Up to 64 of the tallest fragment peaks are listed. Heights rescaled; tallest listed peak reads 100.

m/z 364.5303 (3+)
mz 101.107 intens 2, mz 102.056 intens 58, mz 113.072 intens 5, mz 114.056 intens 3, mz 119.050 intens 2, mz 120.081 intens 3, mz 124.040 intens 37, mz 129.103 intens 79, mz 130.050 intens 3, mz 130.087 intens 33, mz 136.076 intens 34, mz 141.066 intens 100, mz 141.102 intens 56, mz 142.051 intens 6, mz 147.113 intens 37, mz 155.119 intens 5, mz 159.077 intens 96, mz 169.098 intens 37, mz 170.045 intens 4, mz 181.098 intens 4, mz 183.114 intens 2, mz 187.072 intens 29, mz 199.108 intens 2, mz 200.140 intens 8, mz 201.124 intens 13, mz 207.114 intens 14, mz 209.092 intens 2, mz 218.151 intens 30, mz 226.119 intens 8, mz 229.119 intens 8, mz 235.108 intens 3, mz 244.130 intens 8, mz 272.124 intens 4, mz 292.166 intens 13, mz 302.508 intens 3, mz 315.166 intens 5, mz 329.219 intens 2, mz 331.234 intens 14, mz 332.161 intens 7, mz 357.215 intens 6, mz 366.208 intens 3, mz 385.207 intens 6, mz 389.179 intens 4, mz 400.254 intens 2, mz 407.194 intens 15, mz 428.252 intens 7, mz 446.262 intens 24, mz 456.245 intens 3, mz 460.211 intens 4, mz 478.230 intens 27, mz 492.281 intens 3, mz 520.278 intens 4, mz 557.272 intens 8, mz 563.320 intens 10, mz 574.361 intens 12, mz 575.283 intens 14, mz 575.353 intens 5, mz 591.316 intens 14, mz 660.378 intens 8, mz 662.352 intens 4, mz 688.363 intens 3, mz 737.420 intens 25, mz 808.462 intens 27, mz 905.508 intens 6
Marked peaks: {"147.113": "y1", "218.151": "y2", "331.234": "y3", "446.262": "y4", "574.361": "y5", "737.420": "y6", "808.462": "y7", "905.508": "y8", "302.508": "y8+++", "187.072": "b2", "129.103": "y1-H2O", "130.087": "y1-NH3", "200.140": "y2-H2O", "201.124": "y2-NH3", "428.252": "y4-H2O", "159.077": "a2", "332.161": "internal-PAY", "357.215": "internal-KDI", "407.194": "internal-YKD", "478.230": "internal-AYKD", "520.278": "internal-YKDI", "575.283": "internal-PAYKD", "101.107": "K immonium", "102.056": "E immonium", "136.076": "Y immonium"}
Match: GEPAYKDIAK
P(correct): 99%
Modifications: none; Molecular formula: C49H78N12O16; Intensity explained: 60%; Precursor neutral mass: 1090.569 Da; Residues whose order the peaks leave open: G1-E2

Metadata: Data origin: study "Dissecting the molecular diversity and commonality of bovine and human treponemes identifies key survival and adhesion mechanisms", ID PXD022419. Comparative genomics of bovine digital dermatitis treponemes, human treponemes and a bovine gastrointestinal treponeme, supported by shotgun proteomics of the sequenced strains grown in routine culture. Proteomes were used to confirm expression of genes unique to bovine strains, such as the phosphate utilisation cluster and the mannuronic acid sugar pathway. Sample conditions: organism: Treponema sp. T19; material: cell pellet. Proteins were subjected to digestion with trypsin. For these measurements the instrument was Q Exactive.